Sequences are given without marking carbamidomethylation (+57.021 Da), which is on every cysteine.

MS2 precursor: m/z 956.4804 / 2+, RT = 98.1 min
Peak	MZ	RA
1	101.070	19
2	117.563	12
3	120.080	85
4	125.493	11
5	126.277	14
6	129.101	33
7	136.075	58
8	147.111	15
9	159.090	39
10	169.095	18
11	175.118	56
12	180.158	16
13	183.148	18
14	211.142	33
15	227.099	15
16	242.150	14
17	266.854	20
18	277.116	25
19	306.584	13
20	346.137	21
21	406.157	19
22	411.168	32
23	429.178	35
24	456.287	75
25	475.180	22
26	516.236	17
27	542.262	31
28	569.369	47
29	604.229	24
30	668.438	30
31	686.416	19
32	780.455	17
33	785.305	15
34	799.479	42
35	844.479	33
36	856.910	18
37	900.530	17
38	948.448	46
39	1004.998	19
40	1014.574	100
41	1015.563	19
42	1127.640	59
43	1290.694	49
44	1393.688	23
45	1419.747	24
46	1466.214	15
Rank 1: ESFEEYINTMVLPALR
Confidence in the match: 0.99
PTMs: none
Chemical formula: C86H134N20O27S
Calculated mass: 1910.9448 Da
Precursor error: +0.8 ppm
Matched intensity: 60%
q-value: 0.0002
Protein match: Cullin-1 (AXG93_2167s1120, A0A176W563)
Protein positions: 188-203
Ion assignments: 175.118 y1+ | 456.287 y4+ | 569.369 y5+ | 668.438 y6+ | 799.479 y7+ | 900.530 y8+ | 1014.574 y9+ | 1127.640 y10+ | 1290.694 y11+ | 1419.747 y12+ | 785.305 b6+ | 346.137 b3-H2O+ | 475.180 b4-H2O+ | 604.229 b5-H2O+ | 169.095 internal-PA | 183.148 internal-LP-CO | 211.142 internal-LP | 277.116 internal-FE | 406.157 internal-FEE | 120.080 imm F | 136.075 imm Y

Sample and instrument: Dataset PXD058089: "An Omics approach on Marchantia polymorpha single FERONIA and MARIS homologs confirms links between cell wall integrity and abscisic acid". The biological material was derived from Marchantia polymorpha. Recorded for this sample: run type: fraction series; material: thallus with rhizoids; pooled conditions: Tak-1, Tak-2, Mpfer-1, Mpmri-1; extract: strong cation exchange fractionation; fraction: SCX fraction 8. Proteins were subjected to digestion with trypsin. The spectra come from Q Exactive Plus, and fragmentation was by HCD.